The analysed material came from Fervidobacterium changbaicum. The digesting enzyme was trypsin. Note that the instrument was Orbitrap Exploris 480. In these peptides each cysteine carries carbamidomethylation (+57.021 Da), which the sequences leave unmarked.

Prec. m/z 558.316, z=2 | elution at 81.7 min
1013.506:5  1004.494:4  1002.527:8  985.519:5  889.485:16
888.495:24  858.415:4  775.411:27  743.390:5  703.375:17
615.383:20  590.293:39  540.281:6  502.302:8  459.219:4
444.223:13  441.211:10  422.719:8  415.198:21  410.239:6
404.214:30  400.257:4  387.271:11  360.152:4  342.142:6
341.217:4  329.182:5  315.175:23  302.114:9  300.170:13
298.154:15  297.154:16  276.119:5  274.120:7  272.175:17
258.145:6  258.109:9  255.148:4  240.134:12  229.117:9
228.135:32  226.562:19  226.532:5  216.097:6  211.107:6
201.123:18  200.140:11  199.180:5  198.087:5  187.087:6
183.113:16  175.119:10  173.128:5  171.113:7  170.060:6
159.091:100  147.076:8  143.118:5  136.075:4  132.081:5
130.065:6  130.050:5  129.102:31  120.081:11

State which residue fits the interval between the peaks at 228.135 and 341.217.
The gap is 113.082, which matches leucine or isoleucine (L/I), residue mass 113.084.

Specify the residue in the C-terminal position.
Residue: arginine (R).

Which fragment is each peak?
mz,ion
175.12,y1
200.14,a2
211.11,b2-NH3
228.14,b2
341.22,b3
387.27,y3
502.30,y4
615.38,y5
775.41,y6
888.50,y7
985.52,y8-NH3
1002.53,y8

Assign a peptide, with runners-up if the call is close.
LNLCLDVLR, firm, 99%